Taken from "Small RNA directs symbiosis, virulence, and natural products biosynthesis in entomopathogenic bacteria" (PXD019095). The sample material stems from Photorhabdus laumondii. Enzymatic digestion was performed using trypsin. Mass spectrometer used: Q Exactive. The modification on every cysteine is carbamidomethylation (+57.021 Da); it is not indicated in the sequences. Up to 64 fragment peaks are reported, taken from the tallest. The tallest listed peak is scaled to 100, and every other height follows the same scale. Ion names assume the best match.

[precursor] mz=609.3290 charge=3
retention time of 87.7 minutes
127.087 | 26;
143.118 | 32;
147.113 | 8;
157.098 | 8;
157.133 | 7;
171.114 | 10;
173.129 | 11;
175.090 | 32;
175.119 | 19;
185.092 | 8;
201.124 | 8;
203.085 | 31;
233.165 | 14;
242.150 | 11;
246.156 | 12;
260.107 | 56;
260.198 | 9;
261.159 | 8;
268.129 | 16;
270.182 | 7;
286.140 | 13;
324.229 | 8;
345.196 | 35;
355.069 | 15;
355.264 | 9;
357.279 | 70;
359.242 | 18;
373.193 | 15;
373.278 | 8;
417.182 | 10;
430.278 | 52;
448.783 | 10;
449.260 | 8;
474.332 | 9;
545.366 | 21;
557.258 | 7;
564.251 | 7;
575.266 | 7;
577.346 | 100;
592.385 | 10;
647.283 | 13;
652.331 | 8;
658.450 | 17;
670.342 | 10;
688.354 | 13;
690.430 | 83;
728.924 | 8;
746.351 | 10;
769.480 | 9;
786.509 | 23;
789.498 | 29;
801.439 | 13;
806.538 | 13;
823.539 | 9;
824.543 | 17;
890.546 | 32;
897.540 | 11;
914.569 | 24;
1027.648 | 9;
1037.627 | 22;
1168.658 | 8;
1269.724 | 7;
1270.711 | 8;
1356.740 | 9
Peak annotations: 175.12 -> y1, 246.16 -> y2, 359.24 -> y3, 430.28 -> y4, 577.35 -> y5, 690.43 -> y6, 789.50 -> y7, 890.55 -> y8, 1168.66 -> y10, 1356.74 -> y12, 203.09 -> b2, 260.11 -> b3, 373.19 -> b4, 175.09 -> a2, 345.20 -> a4, 143.12 -> internal GI-28, 157.10 -> internal PS-28, 171.11 -> internal GI, 173.13 -> internal TV-28, 185.09 -> internal PS, 201.12 -> internal TV, 233.17 -> internal IF-28, 261.16 -> internal IF, 268.13 -> internal PST-18, 286.14 -> internal PST, 417.18 -> internal PSTM, 564.25 -> internal PSTMF
Matches:
* AMGIPSTMFTVIFAIAR | 0.99
Mods: none
Chemical formula: C84H136N20O21S2
Calculated mass: 1824.9630 Da
Bonds covered: 13 of 16
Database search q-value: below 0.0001
Source protein: Citrate synthase (GPY51_02795, A0A6L9JJ64)
Location: 372-388
Precursor neutral mass: 1824.965 Da
Stretches of unproven order: A1-M2, S6-T7, M8-F9